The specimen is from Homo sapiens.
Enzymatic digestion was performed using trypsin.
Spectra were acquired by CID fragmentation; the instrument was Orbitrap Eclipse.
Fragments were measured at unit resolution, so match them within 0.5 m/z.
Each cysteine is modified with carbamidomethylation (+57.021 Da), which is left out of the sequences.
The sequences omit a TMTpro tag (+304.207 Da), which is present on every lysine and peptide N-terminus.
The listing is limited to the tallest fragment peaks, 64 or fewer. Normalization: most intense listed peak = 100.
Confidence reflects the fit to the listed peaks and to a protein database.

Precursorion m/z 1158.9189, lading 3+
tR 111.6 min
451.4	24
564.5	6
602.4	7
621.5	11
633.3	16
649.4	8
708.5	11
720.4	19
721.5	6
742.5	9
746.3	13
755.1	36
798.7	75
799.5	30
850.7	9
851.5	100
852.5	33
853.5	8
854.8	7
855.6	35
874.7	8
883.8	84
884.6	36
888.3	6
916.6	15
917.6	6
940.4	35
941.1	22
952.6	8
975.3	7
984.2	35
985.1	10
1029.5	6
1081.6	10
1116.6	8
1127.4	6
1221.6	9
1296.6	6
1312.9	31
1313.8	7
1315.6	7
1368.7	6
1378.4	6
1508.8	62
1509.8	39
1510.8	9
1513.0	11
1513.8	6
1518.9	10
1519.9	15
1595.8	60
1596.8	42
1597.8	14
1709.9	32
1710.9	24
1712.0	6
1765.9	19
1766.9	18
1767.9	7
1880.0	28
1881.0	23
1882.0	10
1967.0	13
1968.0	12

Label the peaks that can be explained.
mz,ion
451.4,y1 +K
564.5,y2 +I
621.5,y3 +G
708.5,y4 +S
952.6,y6 +DE
1081.6,y7 +E
1296.6,y9 +SQ
1508.8,y11 +PD
755.1,y11^2+
1595.8,y12 +S
798.7,y12^2+
854.8,y13^2+ +L
1765.9,y14 +G
1127.4,y18^2+
1312.9,y21^2+ +PSW
1378.4,y22^2+ +M
649.4,b3 +MNV
720.4,b4 +A
851.5,b5 +M
1221.6,b8 +PSW
1368.7,b9 +F
742.5,b10^2+ +D
1709.9,b12 +II
1880.0,b14 +GL
1967.0,b15 +S
984.2,b15^2+
1513.0,b25^2+
975.3,b15-H2O^2+
883.8,y14^2+ or b13^2+
940.4,y15^2+ or b14^2+
721.5,b4 M+1
852.5,b5 M+1
1509.8,y11 M+1
1710.9,b12 M+1
1881.0,b14 M+1
1968.0,b15 M+1

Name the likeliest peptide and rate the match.
MNVAMPSWFDIIGLSPDSQEDESGIK
Est. probability: 99%

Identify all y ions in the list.
y1, y2, y3, y4, y6, y7, y9, y11, y12, y13, y14, y18, y21 and y22.